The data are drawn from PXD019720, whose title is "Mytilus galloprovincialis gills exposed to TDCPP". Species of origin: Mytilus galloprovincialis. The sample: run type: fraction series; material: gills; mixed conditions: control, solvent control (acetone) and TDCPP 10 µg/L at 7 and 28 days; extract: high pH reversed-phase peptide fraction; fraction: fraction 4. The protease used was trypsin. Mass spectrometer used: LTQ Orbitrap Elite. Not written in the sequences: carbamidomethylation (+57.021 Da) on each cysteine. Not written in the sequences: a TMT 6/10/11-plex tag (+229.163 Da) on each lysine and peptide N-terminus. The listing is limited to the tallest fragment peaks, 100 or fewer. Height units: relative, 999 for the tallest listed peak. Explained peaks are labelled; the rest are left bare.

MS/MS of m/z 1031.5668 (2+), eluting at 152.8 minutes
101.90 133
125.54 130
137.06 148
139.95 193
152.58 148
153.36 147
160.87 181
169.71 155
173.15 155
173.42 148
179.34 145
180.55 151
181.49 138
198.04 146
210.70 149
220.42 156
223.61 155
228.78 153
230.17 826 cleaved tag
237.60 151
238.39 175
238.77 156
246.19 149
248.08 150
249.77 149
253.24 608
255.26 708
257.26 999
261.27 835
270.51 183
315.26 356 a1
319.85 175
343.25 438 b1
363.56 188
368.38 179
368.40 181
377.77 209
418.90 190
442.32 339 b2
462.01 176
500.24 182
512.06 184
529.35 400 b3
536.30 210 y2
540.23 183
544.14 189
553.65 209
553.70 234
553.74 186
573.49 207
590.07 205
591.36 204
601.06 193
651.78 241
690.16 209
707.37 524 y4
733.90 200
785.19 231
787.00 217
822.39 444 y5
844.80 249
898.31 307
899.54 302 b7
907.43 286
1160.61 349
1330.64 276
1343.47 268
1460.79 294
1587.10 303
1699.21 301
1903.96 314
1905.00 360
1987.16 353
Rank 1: LVSIGAEEIVDGNCK [99%]
Formula: C83[13C]8H154N20[15N]2O29S
Precursor mass error: +0.4 ppm
Bond coverage: 7 of 14
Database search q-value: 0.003
Protein's organism: Mytilus galloprovincialis